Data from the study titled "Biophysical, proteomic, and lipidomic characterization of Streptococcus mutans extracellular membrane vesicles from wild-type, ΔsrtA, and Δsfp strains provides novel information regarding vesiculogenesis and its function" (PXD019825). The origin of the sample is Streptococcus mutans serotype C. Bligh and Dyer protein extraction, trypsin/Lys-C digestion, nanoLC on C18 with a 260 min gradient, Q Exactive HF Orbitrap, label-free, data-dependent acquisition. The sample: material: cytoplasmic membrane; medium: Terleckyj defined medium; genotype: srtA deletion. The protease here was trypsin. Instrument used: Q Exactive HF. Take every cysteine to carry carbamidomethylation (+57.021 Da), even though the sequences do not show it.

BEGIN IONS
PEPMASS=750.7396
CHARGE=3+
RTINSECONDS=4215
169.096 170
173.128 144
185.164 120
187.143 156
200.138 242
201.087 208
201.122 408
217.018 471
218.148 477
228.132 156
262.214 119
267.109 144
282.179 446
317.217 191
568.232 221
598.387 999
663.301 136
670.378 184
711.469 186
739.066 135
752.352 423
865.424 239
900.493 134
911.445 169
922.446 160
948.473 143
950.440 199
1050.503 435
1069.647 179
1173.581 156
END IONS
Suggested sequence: AEEHTIALGQMTEKIPAIVAK
ID confidence: 90%
Molecular formula: C99H168N26O31S | Theoretical neutral mass: 2249.2090 Da | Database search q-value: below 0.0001 | From protein: Septation ring formation regulator EzrA (ezrA, Q8DTQ3) | Location: 206-226
Annotation: 218.15 [y2]; 317.22 [y3]; 598.39 [y6]; 711.47 [y7]; 1069.65 [y10]; 201.09 [b2]; 568.23 [b5]; 752.35 [b7]; 865.42 [b8]; 922.45 [b9]; 1050.50 [b10]; 200.14 [y2-H2O]; 201.12 [y2-NH3]; 663.30 [b6-H2O]; 169.10 [internal PA]; 267.11 [internal EH]; 282.18 [internal IPA]